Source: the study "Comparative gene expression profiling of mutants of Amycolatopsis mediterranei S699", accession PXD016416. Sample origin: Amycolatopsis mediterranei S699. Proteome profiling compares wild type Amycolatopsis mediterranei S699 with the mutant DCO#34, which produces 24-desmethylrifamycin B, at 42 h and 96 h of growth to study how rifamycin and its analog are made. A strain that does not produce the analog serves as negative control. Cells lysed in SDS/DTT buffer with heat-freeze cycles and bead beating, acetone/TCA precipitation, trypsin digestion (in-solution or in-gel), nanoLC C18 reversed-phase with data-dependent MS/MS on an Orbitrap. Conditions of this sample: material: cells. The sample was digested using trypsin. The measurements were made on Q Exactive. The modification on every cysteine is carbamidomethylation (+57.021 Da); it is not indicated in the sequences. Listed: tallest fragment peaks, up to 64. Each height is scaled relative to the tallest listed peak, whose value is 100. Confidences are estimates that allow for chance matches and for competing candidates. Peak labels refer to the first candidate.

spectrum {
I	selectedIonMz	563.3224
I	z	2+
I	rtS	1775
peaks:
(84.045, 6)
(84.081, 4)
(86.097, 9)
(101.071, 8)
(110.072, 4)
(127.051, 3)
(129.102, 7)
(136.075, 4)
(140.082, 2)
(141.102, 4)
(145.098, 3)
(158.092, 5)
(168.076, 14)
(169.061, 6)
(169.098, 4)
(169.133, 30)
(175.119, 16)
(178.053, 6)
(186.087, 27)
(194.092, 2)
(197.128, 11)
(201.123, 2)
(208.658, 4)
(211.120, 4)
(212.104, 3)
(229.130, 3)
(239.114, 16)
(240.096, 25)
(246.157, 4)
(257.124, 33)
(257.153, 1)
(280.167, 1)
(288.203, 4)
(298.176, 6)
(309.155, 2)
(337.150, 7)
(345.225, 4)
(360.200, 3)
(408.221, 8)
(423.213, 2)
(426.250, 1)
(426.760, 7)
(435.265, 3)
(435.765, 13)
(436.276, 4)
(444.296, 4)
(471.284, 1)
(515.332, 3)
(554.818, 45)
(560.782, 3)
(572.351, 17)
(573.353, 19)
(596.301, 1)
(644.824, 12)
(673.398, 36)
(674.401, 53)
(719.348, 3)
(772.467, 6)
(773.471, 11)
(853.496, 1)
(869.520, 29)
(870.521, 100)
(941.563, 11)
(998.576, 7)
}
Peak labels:
y1 +R 175.119
y2 +A 246.157
y3 +V 345.225
y4 +V 444.296
y5 +A 515.332
y6 +G 572.351
y7 +T 673.398
y8 +V 772.467
y9 +P 869.520
y9++ 435.265
b2 +QG 186.087
b3 +A 257.124
b2-H2O 168.076
b2-NH3 169.061
b3-H2O 239.114
b3-NH3 240.096
b4-NH3 337.150
a1 101.071
a2 158.092
a3 229.130
internal AP-CO 141.102
internal AP 169.098
internal PV-CO 169.133
internal PV 197.128
internal VT 201.123
internal PVT-H2O 280.167
internal PVT 298.176
imm. Q-NH3 84.045
Likeliest peptide: QGAPVTGAVVAR
Estimated probability: 99%
Monoisotopic mass: 1124.6302 Da
Bond coverage: 10 of 11
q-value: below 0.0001
Precursor neutral mass: 1124.630 Da
Residues the ladder does not order: Q1-G2